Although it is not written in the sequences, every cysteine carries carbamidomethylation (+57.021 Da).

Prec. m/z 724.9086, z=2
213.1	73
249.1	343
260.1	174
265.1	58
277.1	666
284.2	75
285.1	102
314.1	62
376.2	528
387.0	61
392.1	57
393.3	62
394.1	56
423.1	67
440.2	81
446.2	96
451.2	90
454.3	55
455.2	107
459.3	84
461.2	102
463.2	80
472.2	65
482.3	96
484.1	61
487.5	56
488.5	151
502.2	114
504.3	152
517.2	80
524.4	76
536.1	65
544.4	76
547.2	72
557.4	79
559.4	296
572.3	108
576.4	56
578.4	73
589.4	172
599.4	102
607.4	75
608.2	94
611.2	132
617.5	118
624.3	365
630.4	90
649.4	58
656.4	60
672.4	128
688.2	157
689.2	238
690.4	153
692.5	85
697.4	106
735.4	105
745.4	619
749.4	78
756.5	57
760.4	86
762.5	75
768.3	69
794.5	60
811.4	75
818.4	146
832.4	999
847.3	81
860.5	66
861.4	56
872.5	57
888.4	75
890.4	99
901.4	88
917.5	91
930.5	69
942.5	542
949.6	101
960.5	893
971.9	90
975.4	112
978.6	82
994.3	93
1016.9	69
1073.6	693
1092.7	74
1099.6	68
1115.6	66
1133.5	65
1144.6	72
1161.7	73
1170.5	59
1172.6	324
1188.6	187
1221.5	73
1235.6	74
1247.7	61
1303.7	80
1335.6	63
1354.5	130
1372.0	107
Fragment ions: y2 260.1, y5 559.4, y6 688.2, y7 745.4, y8 832.4, y9 960.5, y10 1073.6, y11 1172.6, b2 277.1, b3 376.2, b8 890.4, b5-18 599.4, b8-18 872.5, a2 249.1, a4 461.2, a5 589.4
Peptide: LYVIQSGEADIIK
Probability correct: 99%
Formula: C66H109N15O21
Calculated monoisotopic mass: 1447.7922 Da
Error: +7.2 ppm
Cleavages seen: 8 of 12
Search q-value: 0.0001
Order taken from the database: L1-Y2, A9-I11, I12-K13

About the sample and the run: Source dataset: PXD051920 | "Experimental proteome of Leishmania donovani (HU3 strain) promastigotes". The sample comes from Leishmania donovani. Experimental condition: strain: HU3; material: promastigote cells; time: mid-logarithmic growth phase; medium: RPMI with 10% fetal bovine serum and hemin. Proteolytic enzyme: trypsin. Acquisition instrument: LTQ Orbitrap Velos. Fragment masses are of low resolution, good to about 0.5 m/z.